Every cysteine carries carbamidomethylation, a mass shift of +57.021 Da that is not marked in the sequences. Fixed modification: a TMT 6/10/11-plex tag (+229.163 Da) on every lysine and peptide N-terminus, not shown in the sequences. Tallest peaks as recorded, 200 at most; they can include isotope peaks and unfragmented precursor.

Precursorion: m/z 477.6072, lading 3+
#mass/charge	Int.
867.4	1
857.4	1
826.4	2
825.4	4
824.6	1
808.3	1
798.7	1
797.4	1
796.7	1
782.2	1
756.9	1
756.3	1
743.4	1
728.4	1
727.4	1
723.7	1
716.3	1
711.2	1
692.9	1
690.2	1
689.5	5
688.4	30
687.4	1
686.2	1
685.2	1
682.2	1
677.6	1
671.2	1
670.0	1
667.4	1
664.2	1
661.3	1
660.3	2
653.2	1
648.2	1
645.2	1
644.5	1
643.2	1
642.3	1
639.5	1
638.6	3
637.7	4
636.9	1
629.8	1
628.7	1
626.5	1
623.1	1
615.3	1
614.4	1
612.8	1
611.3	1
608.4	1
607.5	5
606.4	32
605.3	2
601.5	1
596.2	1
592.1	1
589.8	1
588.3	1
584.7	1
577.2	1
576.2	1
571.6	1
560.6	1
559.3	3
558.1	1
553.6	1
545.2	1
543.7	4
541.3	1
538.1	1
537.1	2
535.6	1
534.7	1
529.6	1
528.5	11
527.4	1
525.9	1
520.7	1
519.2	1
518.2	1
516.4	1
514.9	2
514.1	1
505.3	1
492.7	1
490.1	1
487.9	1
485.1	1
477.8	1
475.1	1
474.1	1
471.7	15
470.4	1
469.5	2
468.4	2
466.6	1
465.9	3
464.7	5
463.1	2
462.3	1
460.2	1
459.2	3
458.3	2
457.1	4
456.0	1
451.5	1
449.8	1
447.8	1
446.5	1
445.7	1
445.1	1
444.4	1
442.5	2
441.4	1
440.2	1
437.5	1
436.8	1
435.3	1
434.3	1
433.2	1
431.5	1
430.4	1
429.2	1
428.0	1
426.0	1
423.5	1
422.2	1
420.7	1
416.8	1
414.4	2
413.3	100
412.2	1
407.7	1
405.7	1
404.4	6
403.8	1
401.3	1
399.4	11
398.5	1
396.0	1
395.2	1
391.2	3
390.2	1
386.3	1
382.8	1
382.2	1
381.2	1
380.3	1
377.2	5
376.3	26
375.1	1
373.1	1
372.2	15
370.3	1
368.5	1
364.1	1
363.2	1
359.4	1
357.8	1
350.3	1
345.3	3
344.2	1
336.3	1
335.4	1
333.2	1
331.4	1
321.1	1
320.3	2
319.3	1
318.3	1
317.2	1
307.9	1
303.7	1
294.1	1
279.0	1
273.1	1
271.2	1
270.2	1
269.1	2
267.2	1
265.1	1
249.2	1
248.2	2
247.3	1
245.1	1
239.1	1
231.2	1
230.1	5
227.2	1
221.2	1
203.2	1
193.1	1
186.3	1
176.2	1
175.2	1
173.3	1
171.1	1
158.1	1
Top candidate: DLTQ[+0.9840]HMVK, 0.98
PTMs: deamidation on Q4 | Calculated mass: 1429.8005 Da | Bond coverage: 5 of 7 | Protein match: Actin 2 (PAPYR_5869, A0ABQ8UGT6) | Location: 271-278 | Taxon: Paratrimastix pyriformis | Precursor neutral mass: 1429.800 Da | Residues whose order the peaks leave open: L2-T3, M6-V7
Assignments: [(376.3, "y1"), (606.4, "y3"), (372.2, "y4++"), (543.7, "y7++"), (345.3, "b1"), (559.3, "b3"), (688.4, "b4"), (825.4, "b5"), (413.3, "b5++"), (528.5, "b7++"), (404.4, "b5-H2O++"), (471.7, "prec-H2O+++"), (377.2, "y1 13C"), (607.5, "y3 13C"), (689.5, "b4 13C"), (826.4, "b5 13C")]

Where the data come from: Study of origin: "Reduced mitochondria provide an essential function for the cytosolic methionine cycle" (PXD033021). The sample is from Paratrimastix pyriformis. Recorded for this sample: material: cells; tmt channels: differential centrifugation subcellular fractions (LOPIT). Proteins were subjected to digestion with trypsin. The instrument was Orbitrap Fusion, and the fragmentation method was CID. The fragment scans are low resolution (about ±0.5 m/z).